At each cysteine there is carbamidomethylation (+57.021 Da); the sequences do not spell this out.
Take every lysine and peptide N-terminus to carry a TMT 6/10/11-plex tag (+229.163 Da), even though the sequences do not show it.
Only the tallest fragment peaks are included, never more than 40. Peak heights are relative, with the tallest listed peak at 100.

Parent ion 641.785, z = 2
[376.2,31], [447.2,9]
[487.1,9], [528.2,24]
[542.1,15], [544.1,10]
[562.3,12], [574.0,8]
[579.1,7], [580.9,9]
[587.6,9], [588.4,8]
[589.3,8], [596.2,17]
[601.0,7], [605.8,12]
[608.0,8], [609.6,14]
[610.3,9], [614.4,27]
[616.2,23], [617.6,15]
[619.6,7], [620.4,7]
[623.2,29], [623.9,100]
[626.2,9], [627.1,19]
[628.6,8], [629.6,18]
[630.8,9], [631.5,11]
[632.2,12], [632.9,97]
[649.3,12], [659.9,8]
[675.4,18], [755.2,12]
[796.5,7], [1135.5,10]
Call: QGLFDDDDE
Confidence in the match: very low
Other possibilities: -
Neutral mass: 1281.555 Da
Peak labels:
- 632.9: parent-H2O++
- 528.2: b3
- 675.4: b4
- 755.2: y6
- 1135.5: b8
- 608.0: y5

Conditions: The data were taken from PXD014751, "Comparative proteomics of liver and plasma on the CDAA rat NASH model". The sample originates from Rattus norvegicus. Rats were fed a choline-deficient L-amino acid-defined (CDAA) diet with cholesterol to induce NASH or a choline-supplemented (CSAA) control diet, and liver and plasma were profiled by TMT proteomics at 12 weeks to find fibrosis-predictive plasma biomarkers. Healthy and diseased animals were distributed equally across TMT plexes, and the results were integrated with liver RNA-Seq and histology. The sample: strain: Han Wistar (RjHan:WI); time: 12 weeks on diet; diet: CDAA and CSAA animals mixed in one TMT plex. Digestion of the proteins employed trypsin. Note that the data were acquired on Orbitrap Fusion Lumos with CID fragmentation. Fragment m/z values are accurate only to about 0.5.